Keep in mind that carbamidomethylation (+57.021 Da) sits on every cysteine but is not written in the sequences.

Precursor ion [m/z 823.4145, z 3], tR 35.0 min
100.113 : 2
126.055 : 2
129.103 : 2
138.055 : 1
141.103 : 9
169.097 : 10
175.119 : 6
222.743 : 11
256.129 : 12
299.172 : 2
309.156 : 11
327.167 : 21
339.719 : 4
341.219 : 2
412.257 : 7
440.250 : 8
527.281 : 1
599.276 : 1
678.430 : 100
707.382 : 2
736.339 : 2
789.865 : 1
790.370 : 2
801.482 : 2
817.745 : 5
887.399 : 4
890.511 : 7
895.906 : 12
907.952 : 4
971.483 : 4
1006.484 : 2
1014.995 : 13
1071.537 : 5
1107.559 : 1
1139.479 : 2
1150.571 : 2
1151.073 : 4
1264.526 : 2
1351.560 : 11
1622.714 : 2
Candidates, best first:
1) PASAISGQNNN[Deamidated]HSGNKPDPPPVLR: outside chance
2) PASAISGQNN[Deamidated]NHSGNKPDPPPVLR: outside chance
3) PASAISGQN[Deamidated]NNHSGNKPDPPPVLR: outside chance
4) PASAISGQ[Deamidated]NNNHSGNKPDPPPVLR: outside chance
Observed mass: 2467.222 Da
Labelled peaks, taking the likeliest candidate: y1 = 175.12; y6 = 678.43; y6(2+) = 339.72; y8 = 890.51; y13(2+) = 707.38; y18(2+) = 971.48; y19(2+) = 1015.00; y20(2+) = 1071.54; y22(2+) = 1150.57; b2 = 169.10; b3 = 256.13; b4 = 327.17; b5 = 440.25; b6 = 527.28; b16(2+) = 789.87; b18(2+) = 895.91; y19-NH3(2+) = 1006.48; b4-H2O = 309.16; b18-NH3(2+) = 887.40; a2 = 141.10; a4 = 299.17; a5 = 412.26; parent-NH3(3+) = 817.75; b16(2+) iso1 = 790.37; y22(2+) iso1 = 1151.07

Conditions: Source organism: Homo sapiens. The sample: material: kidney tissue; method: LC-MS/MS, Q Exactive HF. Digestion protease: trypsin. Fragmentation type: HCD.